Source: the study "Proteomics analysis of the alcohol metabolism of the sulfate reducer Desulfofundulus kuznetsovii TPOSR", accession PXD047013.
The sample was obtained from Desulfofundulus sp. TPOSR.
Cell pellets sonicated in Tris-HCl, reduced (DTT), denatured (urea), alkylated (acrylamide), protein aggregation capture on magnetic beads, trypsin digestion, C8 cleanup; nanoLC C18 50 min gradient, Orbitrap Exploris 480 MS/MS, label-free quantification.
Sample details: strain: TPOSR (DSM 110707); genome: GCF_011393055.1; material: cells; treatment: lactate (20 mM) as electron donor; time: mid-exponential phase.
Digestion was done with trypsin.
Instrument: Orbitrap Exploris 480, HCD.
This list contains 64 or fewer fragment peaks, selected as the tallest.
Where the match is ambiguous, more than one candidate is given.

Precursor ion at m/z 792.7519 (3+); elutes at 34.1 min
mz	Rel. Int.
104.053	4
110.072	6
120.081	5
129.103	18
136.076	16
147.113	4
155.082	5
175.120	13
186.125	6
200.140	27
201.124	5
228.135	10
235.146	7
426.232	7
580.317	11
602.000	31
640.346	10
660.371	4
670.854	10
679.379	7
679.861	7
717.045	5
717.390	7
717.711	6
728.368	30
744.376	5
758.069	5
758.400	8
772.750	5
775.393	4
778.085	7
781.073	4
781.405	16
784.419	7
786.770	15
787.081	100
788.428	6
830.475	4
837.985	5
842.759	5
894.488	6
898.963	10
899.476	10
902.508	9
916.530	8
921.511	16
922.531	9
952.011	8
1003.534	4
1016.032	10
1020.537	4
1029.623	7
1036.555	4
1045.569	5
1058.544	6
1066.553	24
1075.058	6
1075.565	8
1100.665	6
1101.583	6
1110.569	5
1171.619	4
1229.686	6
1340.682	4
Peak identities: 175.120 -> y1 | 580.317 -> y4 | 921.511 -> y7 | 1036.555 -> y8 | 788.428 -> y12(2+) | 837.985 -> y13(2+) | 902.508 -> y14(2+) | 1075.058 -> y17(2+) | 717.045 -> y17(3+) | 228.135 -> b2 | 1340.682 -> b11 | 670.854 -> b11(2+) | 728.368 -> b12(2+) | 898.963 -> b15(2+) | 1016.032 -> y16-17(2+) | 1066.553 -> y17-17(2+) | 200.140 -> a2 | 787.081 -> parent-17(3+) | 136.076 -> imm. Y | 1075.565 -> y17(2+) isotope
Possible peptides:
1. NLTEDEVNRLRDVIEKNYR (confidence 90%)
Chemical formula: C100H166N32O35 | Precursor mass error: +6.1 ppm | Explained intensity: 50% | Precursor neutral mass: 2375.234 Da | Residues the ladder does not order: N1-L2, T3-D5, N8-R11, V13-E15, K16-Y18